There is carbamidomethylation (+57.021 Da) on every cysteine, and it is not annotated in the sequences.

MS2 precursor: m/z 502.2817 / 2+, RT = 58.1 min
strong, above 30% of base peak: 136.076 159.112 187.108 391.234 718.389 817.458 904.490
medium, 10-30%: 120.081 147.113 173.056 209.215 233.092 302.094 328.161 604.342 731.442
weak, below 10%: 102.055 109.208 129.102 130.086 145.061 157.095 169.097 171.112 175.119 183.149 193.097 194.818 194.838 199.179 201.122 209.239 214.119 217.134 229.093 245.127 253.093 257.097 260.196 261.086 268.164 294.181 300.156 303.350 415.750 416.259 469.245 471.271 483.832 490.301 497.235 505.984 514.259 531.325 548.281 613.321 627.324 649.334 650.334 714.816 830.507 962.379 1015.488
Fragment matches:
| m/z | ion |
|---|---|
| 120.081 | Imm-F |
| 129.102 | y_1-H2O |
| 130.086 | y_1-NH3 |
| 147.113 | y_1 |
| 159.112 | a_2 |
| 169.097 | b_2-H2O |
| 187.108 | b_2 |
| 214.119 | int VN |
| 217.134 | int PF-CO |
| 229.093 | int NN |
| 245.127 | int PF |
| 268.164 | b_3-H2O |
| 294.181 | y_2 |
| 328.161 | int VNN |
| 391.234 | y_3 |
| 490.301 | y_4 |
| 497.235 | b_5-NH3 |
| 514.259 | b_5 |
| 604.342 | y_5 |
| 613.321 | b_6 |
| 718.389 | y_6 |
| 817.458 | y_7 |
| 904.490 | y_8 |
Best candidate: VSVNNVPFK (confidence 0.99)
Theoretical neutral mass: 1002.5498 Da | Error: -1.0 ppm | Bond coverage: 8 of 8 | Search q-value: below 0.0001 | Source protein: Peptide ABC transporter substrate-binding protein (BSQ49_11180, A0A3S6QWT5) | Protein's organism: Liquorilactobacillus hordei | Residues the ladder does not order: none

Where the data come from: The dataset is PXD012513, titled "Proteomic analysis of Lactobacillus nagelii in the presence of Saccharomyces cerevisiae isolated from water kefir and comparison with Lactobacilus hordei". Sample conditions: organism: Liquorilactobacillus hordei; strain: TMW 1.1822; material: whole culture cells; treatment: none (single culture); time: 10 hour; medium: water kefir medium. Enzyme: trypsin. Spectra from Q Exactive HF, fragmentation method HCD.